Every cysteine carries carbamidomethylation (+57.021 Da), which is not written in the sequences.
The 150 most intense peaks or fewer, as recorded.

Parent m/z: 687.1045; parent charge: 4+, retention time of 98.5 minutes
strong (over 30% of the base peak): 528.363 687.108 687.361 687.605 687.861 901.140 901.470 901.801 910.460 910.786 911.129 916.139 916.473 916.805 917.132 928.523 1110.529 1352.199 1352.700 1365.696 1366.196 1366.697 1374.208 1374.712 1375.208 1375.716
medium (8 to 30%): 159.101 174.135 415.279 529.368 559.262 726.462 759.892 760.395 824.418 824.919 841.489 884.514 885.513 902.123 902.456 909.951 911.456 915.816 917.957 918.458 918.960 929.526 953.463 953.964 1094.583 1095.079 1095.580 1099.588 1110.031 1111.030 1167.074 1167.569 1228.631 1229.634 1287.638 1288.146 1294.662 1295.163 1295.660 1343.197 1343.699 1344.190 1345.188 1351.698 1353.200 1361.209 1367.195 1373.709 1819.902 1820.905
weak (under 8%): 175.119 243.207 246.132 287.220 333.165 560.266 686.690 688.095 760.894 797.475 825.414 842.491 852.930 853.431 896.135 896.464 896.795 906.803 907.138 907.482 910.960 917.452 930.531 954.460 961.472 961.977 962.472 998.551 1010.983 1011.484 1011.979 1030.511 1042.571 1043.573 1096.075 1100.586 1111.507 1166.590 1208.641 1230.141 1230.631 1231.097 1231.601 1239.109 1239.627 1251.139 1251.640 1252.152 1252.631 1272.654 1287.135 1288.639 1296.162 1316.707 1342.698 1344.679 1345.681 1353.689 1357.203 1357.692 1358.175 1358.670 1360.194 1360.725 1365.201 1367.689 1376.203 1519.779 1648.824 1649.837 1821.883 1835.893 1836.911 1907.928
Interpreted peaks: 175.119 = y1 +R, 159.101 = z1 +R, 246.132 = z2 +S, 333.165 = z3 +S, 559.262 = z5 +EP, 759.892 = z13++, 824.418 = z14++ +E, 852.930 = z15++ +G, 953.463 = z17++ +SN, 1010.983 = z18++ +D, 1110.031 = z20++ +TP, 1287.135 = z23++ +LQI, 174.135 = c1 +R, 287.220 = c2 +L, 415.279 = c3 +Q, 528.363 = c4 +I, 726.462 = c6 +TP, 841.489 = c7 +D, 928.523 = c8 +S, 1042.571 = c9 +N, 1099.588 = c10 +G, 1228.631 = c11 +E, 1094.583 = c19++, 1251.139 = c22++ +EPS, 1294.662 = c23++ +S, 560.266 = z5+H, 1648.824 = z14+H, 1819.902 = z16+H, 687.108 = parent++++, 529.368 = c4 13C, 687.361 = parent++++ 13C, 687.605 = parent++++ 13C2, 687.861 = parent++++ 13C3, 760.395 = z13++ 13C, 760.894 = z13++ 13C2, 824.919 = z14++ 13C, 825.414 = z14++ 13C2, 842.491 = c7 13C, 853.431 = z15++ 13C, 929.526 = c8 13C, 930.531 = c8 13C2, 953.964 = z17++ 13C, 954.460 = z17++ 13C2, 1011.484 = z18++ 13C, 1011.979 = z18++ 13C2, 1043.573 = c9 13C, 1095.079 = c19++ 13C, 1095.580 = c19++ 13C2, 1096.075 = c19++ 13C3, 1100.586 = c10 13C, 1110.529 = z20++ 13C, 1111.030 = z20++ 13C2, 1229.634 = c11 13C, 1230.631 = c11 13C2, 1251.640 = c22++ 13C, 1252.152 = c22++ 13C2, 1287.638 = z23++ 13C, 1288.146 = z23++ 13C2, 1288.639 = z23++ 13C3, 1295.163 = c23++ 13C, 1295.660 = c23++ 13C2, 1296.162 = c23++ 13C3, 1649.837 = z14+H 13C, 1820.905 = z16+H 13C
Top candidate: RLQITPDSNGEQFSSLIQREPSSR
Probability correct: 0.99
Next best: none
Theoretical neutral mass: 2744.3842 Da; Precursor error: +1.7 ppm; Backbone bonds with an ion: 14 of 23; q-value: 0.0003; Measured neutral mass: 2744.389 Da

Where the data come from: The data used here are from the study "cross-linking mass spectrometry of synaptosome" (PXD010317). The sample under study is from Mus musculus. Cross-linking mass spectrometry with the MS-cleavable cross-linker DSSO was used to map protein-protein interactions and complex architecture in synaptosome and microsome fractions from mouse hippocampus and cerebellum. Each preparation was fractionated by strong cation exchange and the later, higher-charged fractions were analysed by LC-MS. The sample: run type: fraction series; strain: C57BL/6; material: cerebellum; extract: synaptosome fraction; treatment: DSSO cross-linking; fraction: SCX fraction 19. For digestion, trypsin was used. Which instrument and fragmentation? LTQ Orbitrap Elite and ETD.